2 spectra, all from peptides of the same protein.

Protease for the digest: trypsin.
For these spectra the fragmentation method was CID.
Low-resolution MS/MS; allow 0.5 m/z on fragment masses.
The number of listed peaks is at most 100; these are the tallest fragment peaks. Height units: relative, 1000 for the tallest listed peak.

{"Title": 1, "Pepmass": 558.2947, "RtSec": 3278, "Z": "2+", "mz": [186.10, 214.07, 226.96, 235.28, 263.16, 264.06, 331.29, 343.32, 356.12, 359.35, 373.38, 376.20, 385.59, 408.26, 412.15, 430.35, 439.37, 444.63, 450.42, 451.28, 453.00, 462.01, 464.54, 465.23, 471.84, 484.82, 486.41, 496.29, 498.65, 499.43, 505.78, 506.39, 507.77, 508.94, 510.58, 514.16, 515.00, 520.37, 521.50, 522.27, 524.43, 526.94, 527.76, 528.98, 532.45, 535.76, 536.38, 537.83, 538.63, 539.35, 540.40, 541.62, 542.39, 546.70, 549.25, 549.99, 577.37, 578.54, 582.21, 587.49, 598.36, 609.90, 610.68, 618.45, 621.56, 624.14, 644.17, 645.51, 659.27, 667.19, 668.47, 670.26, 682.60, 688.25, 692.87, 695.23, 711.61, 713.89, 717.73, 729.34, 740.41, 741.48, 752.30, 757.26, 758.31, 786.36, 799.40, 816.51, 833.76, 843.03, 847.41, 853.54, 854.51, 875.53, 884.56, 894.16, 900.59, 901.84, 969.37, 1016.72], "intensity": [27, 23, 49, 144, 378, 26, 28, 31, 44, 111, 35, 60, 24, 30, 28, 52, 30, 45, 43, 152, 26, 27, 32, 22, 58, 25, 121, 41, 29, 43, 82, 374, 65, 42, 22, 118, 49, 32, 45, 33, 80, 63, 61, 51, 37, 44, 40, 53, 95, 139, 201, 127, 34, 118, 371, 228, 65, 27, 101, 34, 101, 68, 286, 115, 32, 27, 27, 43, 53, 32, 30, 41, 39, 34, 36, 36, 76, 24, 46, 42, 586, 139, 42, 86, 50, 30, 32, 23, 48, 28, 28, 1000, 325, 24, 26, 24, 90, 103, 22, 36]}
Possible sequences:
1. VYIYAFPDK | 99%
Explained peaks: 853.54 is y7, 740.41 is y6, 263.16 is b2, 506.39 is y4, 549.25 is precursor-H2O++, 235.28 is a2, 539.35 is b4, 741.48 is y6 isotope, 359.35 is y3, 577.37 is y5, 376.20 is b3, 578.54 is y5 isotope

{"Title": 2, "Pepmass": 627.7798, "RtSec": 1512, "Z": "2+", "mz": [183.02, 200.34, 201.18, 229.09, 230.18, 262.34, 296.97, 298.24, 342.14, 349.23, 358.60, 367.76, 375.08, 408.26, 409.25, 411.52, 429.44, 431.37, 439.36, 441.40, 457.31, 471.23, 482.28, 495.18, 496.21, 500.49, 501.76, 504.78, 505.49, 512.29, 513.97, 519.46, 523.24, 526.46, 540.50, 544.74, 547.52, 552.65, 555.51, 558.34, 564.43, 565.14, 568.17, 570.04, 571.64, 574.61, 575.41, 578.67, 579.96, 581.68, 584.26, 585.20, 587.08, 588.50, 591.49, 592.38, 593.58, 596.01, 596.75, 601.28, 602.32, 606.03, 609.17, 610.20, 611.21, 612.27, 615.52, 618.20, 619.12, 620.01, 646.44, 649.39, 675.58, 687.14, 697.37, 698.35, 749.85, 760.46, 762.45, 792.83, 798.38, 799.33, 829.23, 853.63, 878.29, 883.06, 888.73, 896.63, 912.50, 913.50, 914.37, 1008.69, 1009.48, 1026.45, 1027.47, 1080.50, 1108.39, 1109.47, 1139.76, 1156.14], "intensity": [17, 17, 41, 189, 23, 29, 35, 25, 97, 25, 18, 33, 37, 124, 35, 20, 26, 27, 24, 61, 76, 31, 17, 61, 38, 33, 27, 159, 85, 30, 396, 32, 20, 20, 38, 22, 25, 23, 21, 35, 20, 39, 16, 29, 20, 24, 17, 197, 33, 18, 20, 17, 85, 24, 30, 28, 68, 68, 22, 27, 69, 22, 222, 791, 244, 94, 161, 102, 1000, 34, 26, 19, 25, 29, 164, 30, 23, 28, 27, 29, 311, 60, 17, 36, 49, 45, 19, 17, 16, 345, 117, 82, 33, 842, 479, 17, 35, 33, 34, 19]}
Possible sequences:
1. VELDTSDSNM(+15.99)K | 99%
Explained peaks: 619.12 is precursor-H2O++, 1026.45 is y9, 610.20 is y5, 1027.47 is y9 isotope, 513.97 is y9++, 913.50 is y8, 798.38 is y7, 611.21 is y5 isotope, 578.67 is y10++, 229.09 is b2, 697.37 is y6, 504.78 is y9-H2O++, 408.26 is y3, 914.37 is y8 isotope, 342.14 is b3, 457.31 is b4, 495.18 is y4, 799.33 is y7 isotope, 201.18 is a2, 409.25 is y3 isotope, 558.34 is b5, 698.35 is y6 isotope, 760.46 is b7, 349.23 is y6++, 439.36 is b4-H2O

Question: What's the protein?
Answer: Threonine--tRNA ligase (thrS, A0A1M6AUL9, Butyrivibrio fibrisolvens).

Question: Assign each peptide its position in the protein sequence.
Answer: VYIYAFPDK (159-167), VELDTSDSNMK (534-544).

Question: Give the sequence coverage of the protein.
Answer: Coverage = 20/612 residues = 3%.